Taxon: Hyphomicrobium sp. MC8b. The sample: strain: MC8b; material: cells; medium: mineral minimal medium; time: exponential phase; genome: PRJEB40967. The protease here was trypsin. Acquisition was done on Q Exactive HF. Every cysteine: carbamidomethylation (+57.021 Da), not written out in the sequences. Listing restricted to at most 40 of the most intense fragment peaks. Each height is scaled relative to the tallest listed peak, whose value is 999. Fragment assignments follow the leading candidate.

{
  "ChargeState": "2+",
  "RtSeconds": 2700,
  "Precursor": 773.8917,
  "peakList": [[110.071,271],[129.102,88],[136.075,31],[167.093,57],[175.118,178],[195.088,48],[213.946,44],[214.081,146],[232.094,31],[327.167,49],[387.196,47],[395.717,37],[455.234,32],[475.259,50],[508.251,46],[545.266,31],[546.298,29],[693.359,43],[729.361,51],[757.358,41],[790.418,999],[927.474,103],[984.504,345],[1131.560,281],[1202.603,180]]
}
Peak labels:
790.42  y8
984.50  y10
1131.56  y11
110.07  imm(H)
1202.60  y12
175.12  y1
214.08  b3-H2O
927.47  y9
167.09  int(GH-CO)
729.36  a8
475.26  y5
327.17  b4-H2O
195.09  int(GH)
387.20  y4-NH3
693.36  y7
757.36  b8
395.72  y8++
455.23  y9-H2O++
545.27  b6-H2O
232.09  b3
546.30  y6
Assignment: GSSLAFGHPFAATGAR
Chance of being right: 0.99
Mods: none
Formula: C69H103N21O20
Mass error: +0.0 ppm
Intensity explained: 94%
Neutral mass: 1545.769 Da
Order taken from the database: G1-S3, A12-A15